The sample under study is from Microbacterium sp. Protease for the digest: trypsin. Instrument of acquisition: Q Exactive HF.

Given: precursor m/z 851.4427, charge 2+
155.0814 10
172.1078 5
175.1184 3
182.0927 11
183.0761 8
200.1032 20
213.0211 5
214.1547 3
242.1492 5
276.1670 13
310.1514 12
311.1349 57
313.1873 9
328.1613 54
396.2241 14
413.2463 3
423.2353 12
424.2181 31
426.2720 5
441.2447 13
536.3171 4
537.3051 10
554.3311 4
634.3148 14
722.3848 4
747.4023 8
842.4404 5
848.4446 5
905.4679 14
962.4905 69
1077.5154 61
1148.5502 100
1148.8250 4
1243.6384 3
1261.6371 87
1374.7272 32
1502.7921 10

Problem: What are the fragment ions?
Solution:
- y1, 175.1184
- y2, 276.1670
- y5, 634.3148
- y6, 747.4023
- y7, 848.4446
- y8, 905.4679
- y9, 962.4905
- y10, 1077.5154
- y11, 1148.5502
- y12, 1261.6371
- y13, 1374.7272
- y14, 1502.7921
- b2, 200.1032
- b3, 328.1613
- b4, 441.2447
- b5, 554.3311
- y12-H2O, 1243.6384
- b2-H2O, 182.0927
- b2-NH3, 183.0761
- b3-H2O, 310.1514
- b3-NH3, 311.1349
- b4-H2O, 423.2353
- b4-NH3, 424.2181
- b5-H2O, 536.3171
- b5-NH3, 537.3051
- b7-H2O, 722.3848
- a2, 172.1078
- prec-H2O++, 842.4404
- int(QI-CO), 214.1547
- int(QI), 242.1492
- int(AQI), 313.1873
- int(AQIL), 426.2720

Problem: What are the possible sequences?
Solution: {"QAQILADGGTITQETR": "firm"}

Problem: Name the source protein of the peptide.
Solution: Aspartyl/glutamyl-tRNA(Asn/Gln) amidotransferase subunit B (gatB, A0AAJ5VEL0, Microbacterium maritypicum), residues 263 to 278.

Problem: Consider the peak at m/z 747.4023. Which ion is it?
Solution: m/z 747.4023, ion y6, the last 6 residues (ITQETR), charge 1+.